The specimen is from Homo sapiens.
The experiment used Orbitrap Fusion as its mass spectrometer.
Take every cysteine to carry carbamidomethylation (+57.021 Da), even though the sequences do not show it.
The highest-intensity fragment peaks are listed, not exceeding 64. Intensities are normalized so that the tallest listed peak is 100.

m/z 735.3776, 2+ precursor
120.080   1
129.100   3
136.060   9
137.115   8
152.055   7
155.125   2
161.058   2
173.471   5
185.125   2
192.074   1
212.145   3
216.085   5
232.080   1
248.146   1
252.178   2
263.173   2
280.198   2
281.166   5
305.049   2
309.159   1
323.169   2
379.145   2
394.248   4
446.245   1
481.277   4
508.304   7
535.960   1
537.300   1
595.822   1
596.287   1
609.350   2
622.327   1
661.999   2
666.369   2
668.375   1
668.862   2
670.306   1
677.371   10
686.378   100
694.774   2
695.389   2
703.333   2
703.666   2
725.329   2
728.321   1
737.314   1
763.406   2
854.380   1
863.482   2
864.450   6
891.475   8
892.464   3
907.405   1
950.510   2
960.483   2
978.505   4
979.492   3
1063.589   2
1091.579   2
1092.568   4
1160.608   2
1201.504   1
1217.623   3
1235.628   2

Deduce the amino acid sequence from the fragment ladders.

For precursor m/z 735.3776 and charge 2+: neutral mass 1468.741 Da.

y fragments, read from the C-terminus, starting with one water and one proton (19.018):
y1 155.125: +136.107 = K(+8.01)
y2 212.145: +57.020 = G
y3 379.145: +167.000 = S(+79.97)
Taking the last y ion from MH+ leaves 1090.60 = an unread stretch

b-ion series, N-terminus onward, starting at 1.007 (a proton):
b? 280.198: +279.191 = an unread stretch
b? 508.304: +228.106 = a gap that fits D + L/I, or E + V, or M + P (order open)
b? 609.350: +101.046 = T
b? 666.369: +57.019 = G
b? 763.406: +97.037 = P
b? 891.475: +128.069 = Q
b? 978.505: +87.030 = S
b? 1091.579: +113.074 = L/I
Step from the final b ion to the whole peptide (MH+ - H2O): 360.16 = an unread stretch

Together the steps give {279.191}{228.106}TGPQSLS[Phospho]GK[Label:13C(6)15N(2)], with each open stretch written as its mass. L stands for leucine or isoleucine, which have the same mass.

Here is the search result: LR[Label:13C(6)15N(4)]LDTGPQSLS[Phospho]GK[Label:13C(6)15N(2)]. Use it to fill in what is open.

- LR[Label:13C(6)15N(4)]: calculated 279.193, observed 279.191
- LD: calculated 228.111, observed 228.106
Total: 1468.741 Da calculated, 1468.741 Da from the precursor.

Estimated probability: 99%
Fragment ions: y1 at 155.125, y2 at 212.145, y3 at 379.145, b2 at 280.198, b4 at 508.304, b5 at 609.350, b6 at 666.369, b7 at 763.406, b8 at 891.475, b8++ at 446.245, b9 at 978.505, b10 at 1091.579, y1-H2O at 137.115, y3-H3PO4 at 281.166, y4-H3PO4 at 394.248, y5-H3PO4 at 481.277, y9-H3PO4 at 864.450, y10-H3PO4 at 979.492, y11-H3PO4 at 1092.568, y12-NH3++ at 670.306, b2-NH3 at 263.173, b9-H2O at 960.483, b10-H2O++ at 537.300, b11-H3PO4 at 1160.608, b12-H3PO4 at 1217.623, a8 at 863.482, a9 at 950.510, a10 at 1063.589, parent-H3PO4++ at 686.378, b8 isotope at 892.464